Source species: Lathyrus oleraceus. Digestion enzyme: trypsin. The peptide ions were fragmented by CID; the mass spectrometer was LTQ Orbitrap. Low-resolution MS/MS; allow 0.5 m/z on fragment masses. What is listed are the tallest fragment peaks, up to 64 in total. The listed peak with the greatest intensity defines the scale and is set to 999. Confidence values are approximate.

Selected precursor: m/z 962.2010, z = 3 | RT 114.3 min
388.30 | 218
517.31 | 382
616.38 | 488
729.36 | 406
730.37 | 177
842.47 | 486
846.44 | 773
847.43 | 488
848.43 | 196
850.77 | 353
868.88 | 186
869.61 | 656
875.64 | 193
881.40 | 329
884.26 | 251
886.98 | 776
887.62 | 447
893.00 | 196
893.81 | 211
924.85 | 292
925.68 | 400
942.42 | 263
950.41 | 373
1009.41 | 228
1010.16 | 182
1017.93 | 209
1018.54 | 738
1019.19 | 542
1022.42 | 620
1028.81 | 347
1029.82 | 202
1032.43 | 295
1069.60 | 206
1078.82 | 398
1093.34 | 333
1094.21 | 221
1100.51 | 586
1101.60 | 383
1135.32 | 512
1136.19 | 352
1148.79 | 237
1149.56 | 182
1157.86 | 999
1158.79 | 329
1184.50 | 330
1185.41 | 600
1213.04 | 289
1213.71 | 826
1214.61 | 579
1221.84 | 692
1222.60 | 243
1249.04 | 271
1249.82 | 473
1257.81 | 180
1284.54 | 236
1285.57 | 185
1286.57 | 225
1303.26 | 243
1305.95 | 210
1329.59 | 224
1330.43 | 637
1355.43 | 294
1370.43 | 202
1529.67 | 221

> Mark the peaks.
mz,ion
1157.86,y20++
1213.71,y10
886.98,y23+++
1221.84,y21++
1022.42,b18++
1185.41,b10
1100.51,y9
1214.61,y10 iso1
1135.32,b20++
616.38,y5
842.47,y7
729.36,y6
1078.82,b19++
1101.60,y9 iso1
517.31,y4
850.77,y15++
1028.81,y18++
1093.34,y19++
1184.50,b21++
1355.43,b12
1249.04,b22++
942.42,b8
1148.79,y20-H2O++
1284.54,b11
1286.57,y22++
1329.59,y23++
1529.67,y13
388.30,y3
1305.95,b23++
1069.60,b19-H2O++
893.00,b16++
1285.57,b11 iso1
730.37,y6 iso1

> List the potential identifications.
LLSEKEELNEVATSKIEELIVELQK
P(correct): 0.99

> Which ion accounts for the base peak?
What appears at m/z 1157.86 is y20++, namely the last 20 residues (EELNEVATSKIEELIVELQK), charge 2+.